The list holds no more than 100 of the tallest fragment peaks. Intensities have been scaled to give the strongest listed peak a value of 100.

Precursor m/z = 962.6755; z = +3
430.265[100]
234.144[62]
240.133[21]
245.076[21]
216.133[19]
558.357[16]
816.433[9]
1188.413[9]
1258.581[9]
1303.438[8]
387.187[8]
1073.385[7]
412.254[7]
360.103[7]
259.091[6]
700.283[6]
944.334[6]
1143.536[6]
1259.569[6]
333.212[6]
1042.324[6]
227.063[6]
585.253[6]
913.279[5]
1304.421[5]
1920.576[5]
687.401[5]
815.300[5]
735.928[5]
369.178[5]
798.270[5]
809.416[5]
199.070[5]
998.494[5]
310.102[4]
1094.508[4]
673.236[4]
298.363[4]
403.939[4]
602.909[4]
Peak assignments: 234.144: y2 +SK; 333.212: y3 +V; 430.265: y4 +P; 558.357: y5 +K; 687.401: y6 +E; 387.187: b3 +KEE; 913.279: b7; 1042.324: b8 +E; 216.133: y2-H2O; 412.254: y4-H2O; 1258.581: y11-H3PO4; 240.133: b2-H2O; 369.178: b3-H2O; 585.253: b5-H3PO4; 700.283: b6-H3PO4; 815.300: b7-H3PO4; 1073.385: b9-H3PO4; 1188.413: b10-H3PO4; 1303.438: b11-H3PO4; 227.063: int ED-H2O; 245.076: int ED; 259.091: int EE; 360.103: int EDD; 1259.569: y11-H3PO4 13C; 1304.421: b11-H3PO4 13C
Peptide call: KEES[Phospho]EDDEEDDEDES[Phospho]EEEKPVSK, firm, 99%
Chemical formula: C107H166N26O63P2
Error: -0.5 ppm
Explained intensity: 83%
Bond coverage: 8 of 22
Order not fixed by the main ion series: K1-E3, S4-D7, E9-E17, S22-K23

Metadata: Origin (species): Xenopus tropicalis. Recorded for this sample: material: embryos; time: stage 24; genotype: control morpholino injected; treatment: control morpholino. Mass spectrometer used: Q Exactive.